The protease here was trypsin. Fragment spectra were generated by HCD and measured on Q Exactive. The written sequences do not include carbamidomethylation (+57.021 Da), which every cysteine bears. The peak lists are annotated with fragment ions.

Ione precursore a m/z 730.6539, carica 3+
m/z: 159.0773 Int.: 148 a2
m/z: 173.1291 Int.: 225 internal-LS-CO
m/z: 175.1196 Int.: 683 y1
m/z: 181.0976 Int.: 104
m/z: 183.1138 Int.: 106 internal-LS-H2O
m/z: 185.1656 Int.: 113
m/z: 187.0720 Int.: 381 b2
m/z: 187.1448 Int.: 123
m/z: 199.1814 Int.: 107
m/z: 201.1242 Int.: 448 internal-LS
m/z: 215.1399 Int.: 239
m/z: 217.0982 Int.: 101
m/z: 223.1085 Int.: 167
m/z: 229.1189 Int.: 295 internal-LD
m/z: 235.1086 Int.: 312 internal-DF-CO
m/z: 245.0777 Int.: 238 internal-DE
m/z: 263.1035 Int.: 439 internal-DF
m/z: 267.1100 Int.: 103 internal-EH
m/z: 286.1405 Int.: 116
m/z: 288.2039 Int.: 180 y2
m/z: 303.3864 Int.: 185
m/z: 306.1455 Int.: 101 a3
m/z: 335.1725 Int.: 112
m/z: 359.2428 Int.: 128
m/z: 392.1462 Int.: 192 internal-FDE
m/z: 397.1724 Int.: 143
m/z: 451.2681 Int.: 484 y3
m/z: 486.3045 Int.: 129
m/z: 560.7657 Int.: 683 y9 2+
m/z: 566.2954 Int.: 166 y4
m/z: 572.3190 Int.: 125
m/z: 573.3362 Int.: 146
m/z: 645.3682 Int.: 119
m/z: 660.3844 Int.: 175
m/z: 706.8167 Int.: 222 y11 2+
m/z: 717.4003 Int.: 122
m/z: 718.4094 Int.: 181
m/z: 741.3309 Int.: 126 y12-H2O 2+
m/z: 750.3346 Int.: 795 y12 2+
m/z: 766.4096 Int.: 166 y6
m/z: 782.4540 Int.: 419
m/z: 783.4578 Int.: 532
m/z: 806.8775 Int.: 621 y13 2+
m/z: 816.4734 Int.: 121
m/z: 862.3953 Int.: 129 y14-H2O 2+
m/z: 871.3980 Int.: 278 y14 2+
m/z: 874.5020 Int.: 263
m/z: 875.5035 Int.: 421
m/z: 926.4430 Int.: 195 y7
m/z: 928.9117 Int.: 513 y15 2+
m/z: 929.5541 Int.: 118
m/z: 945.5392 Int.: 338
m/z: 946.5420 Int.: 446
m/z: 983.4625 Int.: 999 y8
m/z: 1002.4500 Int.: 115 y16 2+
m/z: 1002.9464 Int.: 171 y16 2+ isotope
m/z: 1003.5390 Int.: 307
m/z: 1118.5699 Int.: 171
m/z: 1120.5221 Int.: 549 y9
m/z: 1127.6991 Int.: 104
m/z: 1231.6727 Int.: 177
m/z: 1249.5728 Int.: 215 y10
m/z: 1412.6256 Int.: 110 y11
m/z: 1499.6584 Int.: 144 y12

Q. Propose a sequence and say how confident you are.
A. ADFDELSYEHGCSLDYLR (confidence 99%)